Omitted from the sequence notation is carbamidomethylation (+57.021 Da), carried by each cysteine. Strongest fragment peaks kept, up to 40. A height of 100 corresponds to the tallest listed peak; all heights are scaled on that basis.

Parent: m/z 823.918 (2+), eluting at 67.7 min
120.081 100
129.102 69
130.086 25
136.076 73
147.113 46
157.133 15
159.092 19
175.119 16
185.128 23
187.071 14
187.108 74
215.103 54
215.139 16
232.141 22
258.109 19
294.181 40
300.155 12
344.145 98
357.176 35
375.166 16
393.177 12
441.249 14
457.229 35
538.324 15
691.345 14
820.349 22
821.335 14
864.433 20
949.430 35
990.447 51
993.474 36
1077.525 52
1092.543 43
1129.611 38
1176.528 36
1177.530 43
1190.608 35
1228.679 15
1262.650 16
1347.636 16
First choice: DVELLKEESYFFK (confidence 0.99)
Calculated mass: 1645.8239 Da; Intensity explained: 57%; Backbone bonds with an ion: 9 of 12; Measured neutral mass: 1645.821 Da
Fragment matches:
120.081 100 imm F
129.102 69 y1-H2O
130.086 25 y1-NH3
136.076 73 imm Y
147.113 46 y1
157.133 15 ?
159.092 19 ?
175.119 16 ?
185.128 23 ?
187.071 14 ?
187.108 74 a2
215.103 54 b2
215.139 16 ?
232.141 22 ?
258.109 19 ?
294.181 40 y2
300.155 12 ?
344.145 98 b3
357.176 35 ?
375.166 16 ?
393.177 12 ?
441.249 14 y3
457.229 35 b4
538.324 15 ?
691.345 14 y5
820.349 22 ?
821.335 14 ?
864.433 20 ?
949.430 35 y7
990.447 51 ?
993.474 36 ?
1077.525 52 y8
1092.543 43 ?
1129.611 38 ?
1176.528 36 ?
1177.530 43 ?
1190.608 35 y9
1228.679 15 ?
1262.650 16 ?
1347.636 16 ?

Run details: Protease for the digest: trypsin. The instrument was Orbitrap Exploris 480, and the fragmentation method was HCD.